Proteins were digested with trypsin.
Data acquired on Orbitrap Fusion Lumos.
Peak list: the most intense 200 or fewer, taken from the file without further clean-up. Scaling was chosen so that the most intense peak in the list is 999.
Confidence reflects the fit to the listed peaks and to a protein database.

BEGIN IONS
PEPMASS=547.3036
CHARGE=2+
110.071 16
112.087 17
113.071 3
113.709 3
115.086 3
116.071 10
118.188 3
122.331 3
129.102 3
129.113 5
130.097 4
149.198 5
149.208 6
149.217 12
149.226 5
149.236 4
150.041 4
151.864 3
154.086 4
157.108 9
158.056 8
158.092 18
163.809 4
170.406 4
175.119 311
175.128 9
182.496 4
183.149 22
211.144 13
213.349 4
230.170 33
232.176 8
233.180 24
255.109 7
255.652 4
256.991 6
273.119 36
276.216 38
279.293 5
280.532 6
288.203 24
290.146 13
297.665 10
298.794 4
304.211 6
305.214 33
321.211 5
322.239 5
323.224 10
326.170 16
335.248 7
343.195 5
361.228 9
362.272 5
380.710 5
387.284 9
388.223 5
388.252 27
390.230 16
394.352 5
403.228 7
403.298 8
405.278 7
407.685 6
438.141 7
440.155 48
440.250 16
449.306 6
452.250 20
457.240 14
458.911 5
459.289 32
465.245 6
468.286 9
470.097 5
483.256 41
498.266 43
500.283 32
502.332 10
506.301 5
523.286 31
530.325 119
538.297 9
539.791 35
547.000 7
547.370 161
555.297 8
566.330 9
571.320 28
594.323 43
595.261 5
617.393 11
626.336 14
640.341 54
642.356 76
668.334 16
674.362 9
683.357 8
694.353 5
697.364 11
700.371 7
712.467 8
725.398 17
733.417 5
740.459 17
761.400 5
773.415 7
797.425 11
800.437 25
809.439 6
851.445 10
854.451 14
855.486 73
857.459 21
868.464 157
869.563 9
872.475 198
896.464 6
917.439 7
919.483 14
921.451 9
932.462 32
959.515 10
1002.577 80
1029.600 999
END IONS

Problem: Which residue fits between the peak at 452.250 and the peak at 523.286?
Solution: Gap of 71.036 observed, consistent with residue mass 71.037 for alanine (A).

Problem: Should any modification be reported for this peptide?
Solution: Yes, it has a TMTpro tag on the N-terminus and oxidation on M1.

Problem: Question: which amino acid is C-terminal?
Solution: Arginine, R.

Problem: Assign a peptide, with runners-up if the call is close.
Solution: {"[TMTpro]-M[Oxidation]AAPIDR": "confident"}

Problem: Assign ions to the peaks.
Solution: 175.119 [y1], 290.146 [y2], 403.228 [y3], 500.283 [y4], 571.320 [y5], 642.356 [y6], 452.250 [b1], 523.286 [b2], 594.323 [b3], 919.483 [b6], 157.108 [y1-H2O], 158.092 [y1-NH3], 273.119 [y2-NH3], 483.256 [y4-NH3], 459.289 [b2-CH4SO], 530.325 [b3-CH4SO], 740.459 [b5-CH4SO], 855.486 [b6-CH4SO], 566.330 [a3], 538.297 [precursor-H2O²⁺], 326.170 [PID internal], 112.087 [immonium R-NH3], 129.113 [immonium R], 305.214 [intact tag]

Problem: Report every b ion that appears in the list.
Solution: b1, b2, b3 and b6.

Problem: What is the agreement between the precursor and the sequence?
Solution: The theoretical value, m/z 547.3034, yields a relative error of +0.4 ppm.

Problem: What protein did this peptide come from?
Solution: Heterogeneous nuclear ribonucleoprotein M (Hnrnpm, Q9D0E1), residues 496 to 502.

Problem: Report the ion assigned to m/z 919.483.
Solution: Peak at m/z 919.483, assigned b6: the first 6 residues (MAAPID), charge 1+.